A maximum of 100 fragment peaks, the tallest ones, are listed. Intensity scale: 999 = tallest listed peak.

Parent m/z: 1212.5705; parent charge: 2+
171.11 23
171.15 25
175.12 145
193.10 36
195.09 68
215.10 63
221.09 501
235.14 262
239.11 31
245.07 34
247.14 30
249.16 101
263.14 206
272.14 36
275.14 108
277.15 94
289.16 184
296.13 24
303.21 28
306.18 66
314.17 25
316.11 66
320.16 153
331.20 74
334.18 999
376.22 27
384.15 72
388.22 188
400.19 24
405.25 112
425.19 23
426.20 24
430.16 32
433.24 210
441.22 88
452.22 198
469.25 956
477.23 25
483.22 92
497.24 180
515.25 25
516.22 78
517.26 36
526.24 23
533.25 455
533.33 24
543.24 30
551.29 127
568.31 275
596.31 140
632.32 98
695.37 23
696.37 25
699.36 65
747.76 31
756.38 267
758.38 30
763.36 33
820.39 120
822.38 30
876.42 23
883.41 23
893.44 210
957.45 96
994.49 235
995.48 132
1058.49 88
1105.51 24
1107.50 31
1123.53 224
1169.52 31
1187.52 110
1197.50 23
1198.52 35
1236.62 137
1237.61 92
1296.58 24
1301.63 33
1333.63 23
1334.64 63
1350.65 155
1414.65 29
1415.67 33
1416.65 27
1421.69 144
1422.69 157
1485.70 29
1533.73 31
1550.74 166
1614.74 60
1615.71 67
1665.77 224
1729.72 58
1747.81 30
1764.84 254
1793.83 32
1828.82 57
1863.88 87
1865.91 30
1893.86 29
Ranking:
1. YGLYVVDEANIETHGMVPM(+15.99)NR, very high
Modified residues: oxidation on M19; Calculated monoisotopic mass: 2423.1250 Da; Bond coverage: 16 of 20; Observed mass: 2423.126 Da; Order taken from the database: Y1-G2, N10-I11, P18-N20
Fragment matches: y1+ = 175.12, a2+ = 193.10, b2+ = 221.09, y2-NH3+ = 272.14, int(THG) = 296.13, a3+ = 306.18, int(VVD) = 314.17, int(DEA) = 316.11, b3+ = 334.18, int(LYV) = 376.22, int(DEAN) = 430.16, int(GLYV) = 433.24, y4-CH4SO+ = 469.25, int(YVVD) = 477.23, b4+ = 497.24, y4-NH3+ = 516.22, y4+ = 533.25, a5+ = 568.31, b5+ = 596.31, y5+ = 632.32, b6+ = 695.37, y6-CH4SO+ = 699.36, y7-CH4SO+ = 756.38, y6+ = 763.36, y7+ = 820.39, y8-CH4SO+ = 893.44, y8+ = 957.45, y9-CH4SO+ = 994.49, y9+ = 1058.49, b10-NH3+ = 1107.50, y10-CH4SO+ = 1123.53, y10-H2O+ = 1169.52, y10+ = 1187.52, y11-CH4SO+ = 1236.62, b11+ = 1237.61, y12-CH4SO+ = 1350.65, y12+ = 1414.65, y13-CH4SO+ = 1421.69, y13-CH4SO+ M+1 = 1422.69, y13+ = 1485.70, y14-CH4SO+ = 1550.74, y14+ = 1614.74, y15-CH4SO+ = 1665.77, y16-CH4SO+ = 1764.84, y16+ = 1828.82

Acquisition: Peptides were generated by digestion with trypsin. Fragmented by HCD.